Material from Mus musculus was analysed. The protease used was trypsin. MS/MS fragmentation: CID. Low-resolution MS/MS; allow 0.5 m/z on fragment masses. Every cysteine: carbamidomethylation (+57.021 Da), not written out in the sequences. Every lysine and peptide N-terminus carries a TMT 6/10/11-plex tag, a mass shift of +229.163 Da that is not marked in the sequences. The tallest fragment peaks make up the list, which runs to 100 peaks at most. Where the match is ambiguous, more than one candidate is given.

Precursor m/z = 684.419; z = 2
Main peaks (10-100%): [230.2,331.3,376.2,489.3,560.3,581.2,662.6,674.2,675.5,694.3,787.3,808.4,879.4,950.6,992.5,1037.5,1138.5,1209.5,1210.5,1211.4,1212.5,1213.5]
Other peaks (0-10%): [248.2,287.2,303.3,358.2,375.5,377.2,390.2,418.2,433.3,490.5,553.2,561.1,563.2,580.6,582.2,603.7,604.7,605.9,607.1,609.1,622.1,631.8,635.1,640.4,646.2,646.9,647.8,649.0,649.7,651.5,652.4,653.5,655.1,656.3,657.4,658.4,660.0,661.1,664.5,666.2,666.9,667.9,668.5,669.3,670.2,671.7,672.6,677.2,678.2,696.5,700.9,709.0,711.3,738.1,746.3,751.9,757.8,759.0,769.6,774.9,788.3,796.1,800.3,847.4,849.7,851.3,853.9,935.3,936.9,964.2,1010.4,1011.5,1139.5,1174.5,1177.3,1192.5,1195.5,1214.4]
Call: TSYLNALK
Est. probability: 99%
Elemental formula: C57[13C]8H108N12[15N]2O17; Explained intensity: 58%; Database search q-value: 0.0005; Species: Mus musculus; Neutral mass: 1366.823 Da; Residues whose order the peaks leave open: none
Ions assigned:
303.3  a1
331.3  b1
376.2  y1
377.2  y1 M+1
390.2  a2
418.2  b2
489.3  y2
553.2  a3
560.3  y3
561.1  y3 M+1
563.2  b3-H2O
581.2  b3
582.2  b3 M+1
657.4  y4-NH3
674.2  y4
675.5  prec-H2O(2+)
694.3  b4
787.3  y5
788.3  y5 M+1
808.4  b5
879.4  b6
950.6  y6
992.5  b7
1037.5  y7